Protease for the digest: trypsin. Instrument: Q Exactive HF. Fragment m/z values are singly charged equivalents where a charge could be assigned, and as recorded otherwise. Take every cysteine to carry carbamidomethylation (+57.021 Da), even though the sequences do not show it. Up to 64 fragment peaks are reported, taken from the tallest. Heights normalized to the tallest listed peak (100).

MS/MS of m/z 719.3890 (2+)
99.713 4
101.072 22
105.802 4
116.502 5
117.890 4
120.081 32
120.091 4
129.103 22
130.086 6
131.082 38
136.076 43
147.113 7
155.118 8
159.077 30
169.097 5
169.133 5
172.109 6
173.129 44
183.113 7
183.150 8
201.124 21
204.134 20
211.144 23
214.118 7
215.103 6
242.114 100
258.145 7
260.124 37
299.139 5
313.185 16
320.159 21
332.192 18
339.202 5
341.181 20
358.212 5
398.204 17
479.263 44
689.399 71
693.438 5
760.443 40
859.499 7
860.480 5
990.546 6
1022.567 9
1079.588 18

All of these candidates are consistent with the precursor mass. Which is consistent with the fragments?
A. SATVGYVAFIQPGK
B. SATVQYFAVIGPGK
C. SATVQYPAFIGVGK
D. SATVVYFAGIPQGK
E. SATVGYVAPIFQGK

Best fit: E
The matched b and y ions number 9 for A, 6 for B, 5 for C, 6 for D and 11 for E.

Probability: 0.99
Assigned peaks: b3-H2O (242.114) | y6 (689.399) | int. TV-CO (173.129) | y4 (479.263) | imm Y (136.076) | y7 (760.443) | a2 (131.082) | b3 (260.124) | imm F (120.081) | b2 (159.077) | int. PI (211.144) | imm Q (101.072) | y1-H2O (129.103) | int. TV (201.124) | int. VGY (320.159) | b4-H2O (341.181) | y2 (204.134) | y10 (1079.588) | y3 (332.192) | b5-H2O (398.204) | y9 (1022.567) | int. PI-CO (183.150) | int. TVG (258.145) | y8 (859.499) | int. TV-H2O (183.113) | y1 (147.113) | y1-NH3 (130.086) | int. AP (169.097) | int. PIF (358.212)